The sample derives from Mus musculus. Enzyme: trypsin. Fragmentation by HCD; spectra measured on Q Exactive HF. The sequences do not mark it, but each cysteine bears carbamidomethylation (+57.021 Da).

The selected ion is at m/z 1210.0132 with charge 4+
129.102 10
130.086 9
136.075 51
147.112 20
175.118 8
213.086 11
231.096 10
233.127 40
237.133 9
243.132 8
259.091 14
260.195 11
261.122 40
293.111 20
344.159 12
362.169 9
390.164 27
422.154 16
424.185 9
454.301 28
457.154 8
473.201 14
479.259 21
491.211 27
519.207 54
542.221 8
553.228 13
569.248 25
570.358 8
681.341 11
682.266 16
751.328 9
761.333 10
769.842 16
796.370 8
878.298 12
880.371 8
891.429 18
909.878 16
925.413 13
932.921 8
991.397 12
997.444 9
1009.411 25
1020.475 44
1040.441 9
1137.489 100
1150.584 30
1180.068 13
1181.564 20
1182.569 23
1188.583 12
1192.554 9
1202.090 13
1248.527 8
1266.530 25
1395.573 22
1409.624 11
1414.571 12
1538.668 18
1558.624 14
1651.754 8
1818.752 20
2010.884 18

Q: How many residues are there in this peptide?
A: 38 residues long.

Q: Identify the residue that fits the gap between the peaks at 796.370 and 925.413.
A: It works out to 129.043, which fits glutamate (E) (residue mass 129.043).

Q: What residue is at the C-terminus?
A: K = lysine.

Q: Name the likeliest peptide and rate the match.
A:
1. VHIEPWEEPYEELETEPYTEPYEEPYYEEPDEDYEEIK - 0.99

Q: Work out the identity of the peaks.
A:
129.102  y1-H2O+
130.086  y1-NH3+
136.075  immonium Y
147.112  y1+
213.086  PD internal
231.096  ET internal
233.127  PY-CO internal
237.133  b2+
243.132  IE internal
259.091  EE internal
260.195  y2+
261.122  PY internal
293.111  YE internal
344.159  PYT-H2O internal
362.169  PYT internal
390.164  EPY internal
422.154  YEE internal
424.185  PYY internal
457.154  PDED internal
479.259  b4+
491.211  TEPY internal
519.207  EEPY internal
542.221  EPWE internal
553.228  EPYY internal
569.248  y9++
681.341  y5+
682.266  PYYEE internal
751.328  PYTEPY internal
761.333  PYEELE internal
769.842  b12++
796.370  y6+
891.429  b7+
909.878  y14++
925.413  y7+
1020.475  b8+
1040.441  y8+
1137.489  y9+
1248.527  y10-H2O+
1266.530  y10+
1395.573  y11+
1409.624  b11+
1538.668  b12+
1558.624  y12+
1651.754  b13+
1818.752  y14+
2010.884  b16+

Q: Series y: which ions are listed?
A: y1, y2, y5, y6, y7, y8, y9, y10, y11, y12 and y14.